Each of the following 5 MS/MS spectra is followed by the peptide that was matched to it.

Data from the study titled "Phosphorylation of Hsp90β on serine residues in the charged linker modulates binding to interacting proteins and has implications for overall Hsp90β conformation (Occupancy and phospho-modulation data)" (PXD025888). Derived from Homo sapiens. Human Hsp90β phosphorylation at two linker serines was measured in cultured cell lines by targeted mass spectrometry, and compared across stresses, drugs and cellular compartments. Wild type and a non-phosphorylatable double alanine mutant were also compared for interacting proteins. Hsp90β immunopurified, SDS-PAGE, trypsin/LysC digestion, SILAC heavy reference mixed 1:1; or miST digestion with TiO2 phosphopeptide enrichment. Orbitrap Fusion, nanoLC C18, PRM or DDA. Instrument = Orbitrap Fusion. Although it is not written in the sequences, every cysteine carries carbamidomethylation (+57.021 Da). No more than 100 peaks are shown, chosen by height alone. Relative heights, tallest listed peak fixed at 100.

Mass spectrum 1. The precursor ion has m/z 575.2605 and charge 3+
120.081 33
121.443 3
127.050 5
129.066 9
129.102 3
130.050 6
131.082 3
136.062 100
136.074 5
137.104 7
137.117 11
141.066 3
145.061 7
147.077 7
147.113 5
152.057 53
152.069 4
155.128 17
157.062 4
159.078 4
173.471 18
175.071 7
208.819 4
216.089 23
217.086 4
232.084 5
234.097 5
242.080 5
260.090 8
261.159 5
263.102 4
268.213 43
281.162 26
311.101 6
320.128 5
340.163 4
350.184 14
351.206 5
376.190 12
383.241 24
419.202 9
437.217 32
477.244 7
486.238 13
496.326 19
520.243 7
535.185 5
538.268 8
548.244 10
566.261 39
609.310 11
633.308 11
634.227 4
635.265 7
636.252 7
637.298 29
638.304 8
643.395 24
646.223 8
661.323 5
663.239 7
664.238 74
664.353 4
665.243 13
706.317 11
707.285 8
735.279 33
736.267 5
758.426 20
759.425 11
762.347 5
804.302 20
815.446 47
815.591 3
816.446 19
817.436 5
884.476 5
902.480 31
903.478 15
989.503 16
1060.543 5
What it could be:
1. R[+10.0083]NS[+79.9663]SEASSGDFLDLK[+8.0142] (0.90)
2. R[+10.0083]NSS[+79.9663]EASSGDFLDLK[+8.0142] (0.10)
The peaks do not settle the modification site.
Formula: C55[13C]12H109N14[15N]6O30P; Backbone bonds with an ion: 11 of 14
Peak identities for the leading candidate: 664.24 b5, 815.45 y7, 268.21 y2, 566.26 b5-H3PO4, 735.28 b6, 120.08 imm(F), 437.22 b4-H3PO4, 902.48 y8, 637.30 b6-H3PO4, 281.16 b2, 643.40 y5, 383.24 y3, 804.30 b7-H2O, 758.43 y6, 496.33 y4, 816.45 y7 isotope, 155.13 y1, 989.50 y9, 903.48 y8 isotope, 350.18 b3-H3PO4, 665.24 b5 isotope, 376.19 int(DFL), 137.12 y1-H2O, 759.43 y6 isotope, 260.09 int(SGD), 638.30 b6-H3PO4 isotope, 707.29 a6, 646.22 b5-H2O, 636.25 a5, 145.06 int(SG), 175.07 int(SS), 147.08 int(SS-CO), 817.44 y7 2nd isotope, 261.16 int(FL), 1060.54 y10, 884.48 y8-H2O, 320.13 int(GDF), 127.05 int(SG-H2O), 242.08 int(SGD-H2O), 157.06 int(SS-H2O), 217.09 int(SE), 159.08 int(AS), 263.10 int(DF), 131.08 int(AS-CO), 141.07 int(AS-H2O)

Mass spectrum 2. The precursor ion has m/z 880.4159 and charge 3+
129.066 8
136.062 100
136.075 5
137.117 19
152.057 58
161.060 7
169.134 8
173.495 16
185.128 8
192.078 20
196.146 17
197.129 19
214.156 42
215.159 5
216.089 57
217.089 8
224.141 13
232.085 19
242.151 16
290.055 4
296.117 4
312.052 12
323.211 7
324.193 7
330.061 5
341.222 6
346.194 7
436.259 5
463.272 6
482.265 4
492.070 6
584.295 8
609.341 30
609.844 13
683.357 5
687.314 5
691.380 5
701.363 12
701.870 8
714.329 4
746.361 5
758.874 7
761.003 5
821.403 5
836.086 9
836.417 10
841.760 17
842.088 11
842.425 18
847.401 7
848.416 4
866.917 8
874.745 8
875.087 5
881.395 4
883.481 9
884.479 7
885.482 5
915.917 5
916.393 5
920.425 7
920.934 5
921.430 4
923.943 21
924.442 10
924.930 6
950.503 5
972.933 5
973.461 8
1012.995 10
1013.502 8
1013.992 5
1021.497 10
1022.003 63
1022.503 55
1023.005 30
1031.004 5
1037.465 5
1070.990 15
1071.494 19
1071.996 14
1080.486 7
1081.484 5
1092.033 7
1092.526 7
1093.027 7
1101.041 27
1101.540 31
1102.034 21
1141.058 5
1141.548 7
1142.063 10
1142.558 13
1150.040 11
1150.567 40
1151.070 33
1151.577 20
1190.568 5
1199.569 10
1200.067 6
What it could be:
1. QIVGTPVNSEDS[+79.9663]DTR[+10.0083]QTSHLQAR[+10.0083] (0.98)
Formula: C91[13C]12H172N27[15N]8O43P; Backbone bonds with an ion: 8 of 22
Peak identities: 1022.00 y18-H3PO4^2+, 1022.50 y18-H3PO4^2+ isotope, 214.16 a2, 1150.57 y21-H3PO4^2+, 1151.07 y21-H3PO4^2+ isotope, 1101.54 y20-H3PO4^2+ isotope, 1023.01 y18-H3PO4^2+ 2nd isotope, 609.34 y10^2+, 1101.04 y20-H3PO4^2+, 1102.03 y20-H3PO4^2+ 2nd isotope, 923.94 y16-H3PO4^2+, 1151.58 y21-H3PO4^2+ 2nd isotope, 1071.49 y18^2+ isotope, 242.15 b2, 1070.99 y18^2+, 1072.00 y18^2+ 2nd isotope, 224.14 b2-H2O, 609.84 y10^2+ isotope, 1142.56 y20-H2O^2+ 3rd isotope, 701.36 y12-H3PO4^2+, 1150.04 y20^2+, 1142.06 y20-H2O^2+ 2nd isotope, 924.44 y16-H3PO4^2+ isotope, 1199.57 y21^2+, 701.87 y12-H3PO4^2+ isotope, 185.13 y1, 973.46 y17-H3PO4^2+, 866.92 y15-H3PO4^2+, 874.75 p-NH3^3+, 1141.55 y20-H2O^2+ isotope, 324.19 b3-NH3, 323.21 b3-H2O, 758.87 y13-H3PO4^2+, 1200.07 y21^2+ isotope, 341.22 b3, 924.93 y16-H3PO4^2+ 2nd isotope, 950.50 y8, 215.16 a2 isotope, 875.09 p-NH3^3+ isotope, 915.92 y15^2+, 1141.06 y20-H2O^2+, 1190.57 y21-H2O^2+, 972.93 y16^2+, 482.27 b5-NH3

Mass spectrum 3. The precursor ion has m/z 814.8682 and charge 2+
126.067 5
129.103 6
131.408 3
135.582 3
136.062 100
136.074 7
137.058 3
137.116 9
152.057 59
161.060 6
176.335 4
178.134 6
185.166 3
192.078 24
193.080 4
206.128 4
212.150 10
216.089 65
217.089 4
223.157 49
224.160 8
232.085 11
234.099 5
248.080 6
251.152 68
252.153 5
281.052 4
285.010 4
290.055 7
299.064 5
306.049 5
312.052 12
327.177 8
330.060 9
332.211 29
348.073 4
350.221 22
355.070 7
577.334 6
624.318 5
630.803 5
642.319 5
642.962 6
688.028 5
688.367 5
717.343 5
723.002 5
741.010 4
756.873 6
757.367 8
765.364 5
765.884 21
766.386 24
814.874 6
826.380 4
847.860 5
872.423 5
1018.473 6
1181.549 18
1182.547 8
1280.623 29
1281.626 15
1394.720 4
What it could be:
1. HLVYES[+79.9663]DQNK[+8.0142]DGK[+8.0142] (0.99)
Formula: C53[13C]12H102N15[15N]4O27P; Backbone bonds with an ion: 5 of 12
Peak identities: 251.15 b2, 223.16 a2, 1280.62 y11-H3PO4, 332.21 b3-H2O, 766.39 p-H3PO4^2+ isotope, 350.22 b3, 765.88 p-H3PO4^2+, 1181.55 y10-H3PO4, 1281.63 y11-H3PO4 isotope, 212.15 y2, 137.12 y1-H2O, 1182.55 y10-H3PO4 isotope, 327.18 y3, 224.16 a2 isotope, 136.07 imm(Y), 814.87 p^2+, 577.33 y5, 688.37 y6-NH3, 252.15 b2 isotope, 624.32 b5-H2O, 826.38 b7-H3PO4

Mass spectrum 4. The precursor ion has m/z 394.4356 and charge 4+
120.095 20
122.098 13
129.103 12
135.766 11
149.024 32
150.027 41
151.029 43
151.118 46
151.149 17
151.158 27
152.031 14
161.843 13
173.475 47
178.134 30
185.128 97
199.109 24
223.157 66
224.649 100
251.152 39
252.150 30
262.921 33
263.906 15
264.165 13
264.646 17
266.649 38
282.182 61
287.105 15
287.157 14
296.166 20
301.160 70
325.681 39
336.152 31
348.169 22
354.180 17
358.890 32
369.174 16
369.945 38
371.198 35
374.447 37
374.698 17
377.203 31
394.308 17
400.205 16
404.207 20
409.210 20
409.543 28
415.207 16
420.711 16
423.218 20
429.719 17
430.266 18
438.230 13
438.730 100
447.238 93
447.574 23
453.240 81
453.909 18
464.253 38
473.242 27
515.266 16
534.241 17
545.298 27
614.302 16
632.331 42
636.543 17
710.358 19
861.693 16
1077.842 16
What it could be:
1. HLDR[+10.0083]S[+79.9663]PESDR[+10.0083]PR[+10.0083] (0.98)
Formula: C41[13C]18H98N11[15N]12O24P; Backbone bonds with an ion: 7 of 11
Peak identities: 224.65 y3^2+, 438.73 y7^2+, 185.13 y1, 301.16 b5-H3PO4^2+, 223.16 a2, 282.18 y2, 632.33 y5-H2O, 325.68 y5^2+, 251.15 b2, 369.95 p-H3PO4^4+, 266.65 b4^2+, 473.24 y8-H3PO4^2+, 348.17 b3-H2O, 429.72 y7-H2O^2+, 369.17 int(SDR[+10.0083]), 515.27 b4-NH3

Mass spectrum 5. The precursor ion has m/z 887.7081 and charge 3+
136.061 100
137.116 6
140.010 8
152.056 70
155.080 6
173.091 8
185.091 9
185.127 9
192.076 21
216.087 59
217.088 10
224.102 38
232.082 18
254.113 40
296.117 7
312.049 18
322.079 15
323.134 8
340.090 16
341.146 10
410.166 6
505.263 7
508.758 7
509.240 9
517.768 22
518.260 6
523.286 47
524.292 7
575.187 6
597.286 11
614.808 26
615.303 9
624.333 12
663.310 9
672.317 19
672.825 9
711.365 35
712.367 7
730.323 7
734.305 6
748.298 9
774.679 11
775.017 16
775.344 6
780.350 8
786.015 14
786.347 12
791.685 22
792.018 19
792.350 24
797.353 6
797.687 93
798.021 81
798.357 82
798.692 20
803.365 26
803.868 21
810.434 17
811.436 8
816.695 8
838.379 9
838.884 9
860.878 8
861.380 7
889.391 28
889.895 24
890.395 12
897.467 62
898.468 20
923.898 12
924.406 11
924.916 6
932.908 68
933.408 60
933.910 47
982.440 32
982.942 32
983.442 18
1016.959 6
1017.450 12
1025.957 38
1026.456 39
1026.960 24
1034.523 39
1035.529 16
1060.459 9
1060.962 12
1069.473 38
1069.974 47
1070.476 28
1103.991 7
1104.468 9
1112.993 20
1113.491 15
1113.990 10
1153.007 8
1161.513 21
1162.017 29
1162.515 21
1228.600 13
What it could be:
1. ATS[+79.9663]PSSSVSGDFDDGHHSVSTPGPSR[+10.0083] (0.98)
Formula: C99[13C]6H160N29[15N]4O46P; Backbone bonds with an ion: 19 of 25
Peak identities: 932.91 y18^2+, 897.47 y9, 933.41 y18^2+ isotope, 523.29 y5, 933.91 y18^2+ 2nd isotope, 1069.97 y21^2+ isotope, 1026.46 y20^2+ isotope, 1034.52 y10, 1025.96 y20^2+, 1069.47 y21^2+, 711.37 y7, 982.44 y19^2+, 982.94 y19^2+ isotope, 1162.02 y23^2+ isotope, 1070.48 y21^2+ 2nd isotope, 889.39 y17^2+, 614.81 y12^2+, 803.37 y15^2+, 889.90 y17^2+ isotope, 1026.96 y20^2+ 2nd isotope, 517.77 y10^2+, 803.87 y15^2+ isotope, 1161.51 y23^2+, 1162.52 y23^2+ 2nd isotope, 898.47 y9 isotope, 1112.99 y22^2+, 672.32 y13^2+, 983.44 y19^2+ 2nd isotope, 810.43 y8, 775.02 y23^3+ isotope, 1035.53 y10 isotope, 340.09 b3, 322.08 b3-H2O, 1113.49 y22^2+ isotope, 1228.60 y12, 890.40 y17^2+ 2nd isotope, 923.90 y18-H2O^2+, 1060.96 y21-H2O^2+ isotope, 1017.45 y20-NH3^2+, 624.33 y6, 774.68 y23^3+, 924.41 y18-H2O^2+ isotope, 1113.99 y22^2+ 2nd isotope, 1060.46 y21-H2O^2+, 185.13 y1, 672.83 y13^2+ isotope, 615.30 y12^2+ isotope, 185.09 int(PS), 663.31 y13-H2O^2+, 1104.47 y22-NH3^2+, 1153.01 y23-NH3^2+, 173.09 b2, 860.88 y16^2+, 811.44 y8 isotope, 712.37 y7 isotope, 861.38 y16^2+ isotope, 508.76 y10-H2O^2+, 524.29 y5 isotope, 1103.99 y22-H2O^2+, 924.92 y18-H2O^2+ 2nd isotope, 155.08 b2-H2O, 1016.96 y20-H2O^2+, 775.34 y23^3+ 2nd isotope